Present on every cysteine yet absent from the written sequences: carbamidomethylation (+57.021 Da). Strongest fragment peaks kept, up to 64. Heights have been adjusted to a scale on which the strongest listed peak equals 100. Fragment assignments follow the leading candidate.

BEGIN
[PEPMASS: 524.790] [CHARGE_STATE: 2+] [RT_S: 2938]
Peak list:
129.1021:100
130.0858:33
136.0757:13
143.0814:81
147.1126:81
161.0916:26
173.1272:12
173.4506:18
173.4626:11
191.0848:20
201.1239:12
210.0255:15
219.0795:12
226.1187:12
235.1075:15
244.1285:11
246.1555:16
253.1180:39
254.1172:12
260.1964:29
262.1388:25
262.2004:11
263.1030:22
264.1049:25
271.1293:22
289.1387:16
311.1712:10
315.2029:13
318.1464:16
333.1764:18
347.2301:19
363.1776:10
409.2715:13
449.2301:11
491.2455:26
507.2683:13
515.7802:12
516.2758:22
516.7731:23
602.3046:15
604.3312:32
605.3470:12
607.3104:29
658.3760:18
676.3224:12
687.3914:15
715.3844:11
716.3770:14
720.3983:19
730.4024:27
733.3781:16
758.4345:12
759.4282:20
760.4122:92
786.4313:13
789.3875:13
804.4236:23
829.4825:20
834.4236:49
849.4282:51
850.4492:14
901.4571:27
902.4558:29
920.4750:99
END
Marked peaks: y1 at 147.1126; y2 at 260.1964; y3 at 347.2301; y5 at 607.3104; y6 at 720.3983; y7 at 849.4282; y8 at 920.4750; b7 at 789.3875; b8 at 902.4558; y1-H2O at 129.1021; y1-NH3 at 130.0858; b3-H2O at 311.1712; parent-H2O 2+ at 515.7802; parent-NH3 2+ at 516.2758; parent-NH3 2+ M+1 at 516.7731
Suggested sequence: KAEIMESIK
Probability: 0.99
Other contenders: none
Chemical formula: C45H81N11O15S | Bond coverage: 7 of 8 | Taxon: Homo sapiens | Measured neutral mass: 1047.565 Da

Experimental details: The analysed material came from Homo sapiens. The sample: strain: HEK293T; material: cells; genotype: 3x-FLAG empty vector; treatment: anti-FLAG pull-down; extract: anti-FLAG immunoprecipitation. Proteolysis was carried out with trypsin. Instrument: Orbitrap Fusion (fragmentation by HCD).